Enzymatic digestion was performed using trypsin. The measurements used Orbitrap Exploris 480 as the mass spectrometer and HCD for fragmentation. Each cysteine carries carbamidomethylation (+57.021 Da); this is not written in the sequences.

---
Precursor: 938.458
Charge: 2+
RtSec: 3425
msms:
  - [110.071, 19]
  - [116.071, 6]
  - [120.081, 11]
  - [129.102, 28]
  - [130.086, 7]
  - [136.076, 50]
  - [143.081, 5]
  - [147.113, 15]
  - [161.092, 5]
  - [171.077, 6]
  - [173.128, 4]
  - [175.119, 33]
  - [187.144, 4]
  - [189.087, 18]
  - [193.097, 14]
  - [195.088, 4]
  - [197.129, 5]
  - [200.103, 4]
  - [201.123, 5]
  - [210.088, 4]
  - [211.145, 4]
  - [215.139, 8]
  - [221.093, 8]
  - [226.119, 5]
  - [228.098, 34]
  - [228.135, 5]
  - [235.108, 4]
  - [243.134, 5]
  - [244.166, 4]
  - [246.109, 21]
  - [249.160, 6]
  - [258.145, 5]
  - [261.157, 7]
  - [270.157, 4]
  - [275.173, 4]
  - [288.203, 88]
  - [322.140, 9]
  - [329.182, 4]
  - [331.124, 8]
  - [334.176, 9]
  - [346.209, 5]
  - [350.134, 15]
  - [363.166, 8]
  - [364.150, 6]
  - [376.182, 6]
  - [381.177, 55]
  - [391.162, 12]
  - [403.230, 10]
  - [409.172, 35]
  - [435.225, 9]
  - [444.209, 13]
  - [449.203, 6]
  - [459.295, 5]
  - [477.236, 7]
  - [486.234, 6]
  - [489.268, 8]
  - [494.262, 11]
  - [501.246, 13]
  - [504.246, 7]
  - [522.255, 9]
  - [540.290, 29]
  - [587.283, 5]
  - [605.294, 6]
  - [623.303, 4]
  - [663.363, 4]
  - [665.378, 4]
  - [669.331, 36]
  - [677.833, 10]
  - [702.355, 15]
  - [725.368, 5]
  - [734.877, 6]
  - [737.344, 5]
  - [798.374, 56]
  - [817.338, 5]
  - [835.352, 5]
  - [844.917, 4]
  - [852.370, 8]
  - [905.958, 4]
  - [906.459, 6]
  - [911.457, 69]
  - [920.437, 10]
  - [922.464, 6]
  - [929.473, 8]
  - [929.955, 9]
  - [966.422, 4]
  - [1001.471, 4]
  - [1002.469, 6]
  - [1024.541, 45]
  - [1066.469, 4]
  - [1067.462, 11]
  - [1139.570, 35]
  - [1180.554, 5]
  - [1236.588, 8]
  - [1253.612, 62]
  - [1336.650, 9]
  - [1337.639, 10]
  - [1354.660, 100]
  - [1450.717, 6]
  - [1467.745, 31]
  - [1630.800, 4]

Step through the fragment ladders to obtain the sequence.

Precursor m/z 938.458 at 2+ works out to 1874.901 Da neutral mass.

y series, C-terminal end first, starting from the mass of water plus a proton (19.018):
y1 175.119: +156.101 = R
y2 288.203: +113.084 = L/I
y3 403.230: +115.027 = D
y4 540.290: +137.060 = H
y5 669.331: +129.041 = E
y6 798.374: +129.043 = E
y7 911.457: +113.083 = L/I
y8 1024.541: +113.084 = L/I
y9 1139.570: +115.029 = D
y10 1253.612: +114.042 = N
y11 1354.660: +101.048 = T
y12 1467.745: +113.085 = L/I
y13 1630.800: +163.055 = Y
Mass difference, last y ion to MH+: 245.11 = unidentified residues

The b ladder begins at 1.007 (a proton) and is read from the N-terminus:
b2 189.087: +188.080 = possibly G + M, or S + T (order not shown)
b3 246.109: +57.022 = G
b4 409.172: +163.063 = Y
b5 522.255: +113.083 = L/I
b6 623.303: +101.048 = T
b7 737.344: +114.041 = N
b8 852.370: +115.026 = D

So far the sequence reads <188.080>GYLTNDLLEEHDLR, with masses in place of the unread parts. Mass does not tell L from I, so L stands for either.

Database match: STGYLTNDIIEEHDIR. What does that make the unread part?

188.080 Da is ST, whose residues add up to 188.080.
The whole peptide comes to 1874.901 Da, against 1874.901 measured.

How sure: 0.99
Ion assignments: 175.12 [y1], 288.20 [y2], 403.23 [y3], 540.29 [y4], 669.33 [y5], 798.37 [y6], 911.46 [y7], 1024.54 [y8], 1139.57 [y9], 1253.61 [y10], 1354.66 [y11], 677.83 [y11 2+], 1467.75 [y12], 1630.80 [y13], 189.09 [b2], 246.11 [b3], 409.17 [b4], 522.26 [b5], 623.30 [b6], 737.34 [b7], 852.37 [b8], 1236.59 [y10-NH3], 1337.64 [y11-NH3], 1450.72 [y12-NH3], 725.37 [y12-H2O 2+], 171.08 [b2-H2O], 228.10 [b3-H2O], 391.16 [b4-H2O], 504.25 [b5-H2O], 605.29 [b6-H2O], 835.35 [b8-NH3], 161.09 [a2], 381.18 [a4], 494.26 [a5], 187.14 [internal-LT-CO], 193.10 [internal-GY-CO], 197.13 [internal-LT-H2O], 215.14 [internal-LT], 221.09 [internal-GY], 243.13 [internal-IE], 322.14 [internal-TGY], 329.18 [internal-LTN], 331.12 [internal-TND], 334.18 [internal-GYL], 435.23 [internal-TGYL], 444.21 [internal-LTND], 110.07 [immonium H], 136.08 [immonium Y]